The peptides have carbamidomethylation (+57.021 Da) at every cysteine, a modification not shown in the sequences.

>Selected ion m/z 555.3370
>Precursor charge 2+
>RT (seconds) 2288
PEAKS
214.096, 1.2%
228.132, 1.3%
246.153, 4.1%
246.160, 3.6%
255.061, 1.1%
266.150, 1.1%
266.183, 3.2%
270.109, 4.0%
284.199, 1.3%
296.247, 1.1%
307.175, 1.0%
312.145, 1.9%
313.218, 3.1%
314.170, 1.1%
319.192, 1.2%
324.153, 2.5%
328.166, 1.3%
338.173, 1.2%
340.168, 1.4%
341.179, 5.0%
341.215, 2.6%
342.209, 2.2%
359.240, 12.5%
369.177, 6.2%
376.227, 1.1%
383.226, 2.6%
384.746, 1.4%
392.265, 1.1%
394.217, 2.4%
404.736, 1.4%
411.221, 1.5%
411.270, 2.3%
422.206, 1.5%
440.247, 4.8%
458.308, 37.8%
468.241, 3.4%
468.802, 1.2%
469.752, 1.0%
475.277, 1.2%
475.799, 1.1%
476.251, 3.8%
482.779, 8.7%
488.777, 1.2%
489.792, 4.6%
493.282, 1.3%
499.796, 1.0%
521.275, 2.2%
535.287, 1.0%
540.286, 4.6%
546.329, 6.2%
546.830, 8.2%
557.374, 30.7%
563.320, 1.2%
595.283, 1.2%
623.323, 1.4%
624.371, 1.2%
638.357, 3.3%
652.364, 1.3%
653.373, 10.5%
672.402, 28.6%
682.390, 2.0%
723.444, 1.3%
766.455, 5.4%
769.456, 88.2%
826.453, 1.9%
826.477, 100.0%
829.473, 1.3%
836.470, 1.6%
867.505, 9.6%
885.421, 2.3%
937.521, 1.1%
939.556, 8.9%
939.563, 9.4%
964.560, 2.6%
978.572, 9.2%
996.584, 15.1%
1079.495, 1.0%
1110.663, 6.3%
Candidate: LGLGPDVVLAR, probability 0.99
Chemical formula: C50H88N14O14
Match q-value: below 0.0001
From protein: Alpha-methylacyl-CoA racemase (CCNA_01917, A0A0H3C7Q8)
Protein positions: 93-103
Protein's organism: Caulobacter vibrioides
Marked peaks: 246.153 = y2 | 359.240 = y3 | 458.308 = y4 | 557.374 = y5 | 672.402 = y6 | 769.456 = y7 | 826.477 = y8 | 939.563 = y9 | 996.584 = y10 | 284.199 = b3 | 341.215 = b4 | 652.364 = b7 | 342.209 = y3-NH3 | 376.227 = y7-H2O++ | 404.736 = y8-H2O++ | 978.572 = y10-H2O | 489.792 = y10-H2O++ | 266.183 = b3-H2O | 535.287 = b6-H2O | 624.371 = a7 | 546.329 = p-H2O++ | 546.830 = p-NH3++ | 228.132 = internal-GLG | 270.109 = internal-GPD | 314.170 = internal-DVV | 369.177 = internal-GPDV | 411.221 = internal-PDVV

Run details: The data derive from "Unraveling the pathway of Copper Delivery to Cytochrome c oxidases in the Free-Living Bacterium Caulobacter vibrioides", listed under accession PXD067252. Organism(s): Caulobacter vibrioides NA1000. Recorded for this sample: strain: NA1000; material: whole cells. Protease for the digest: trypsin. Instrument of acquisition: timsTOF Pro.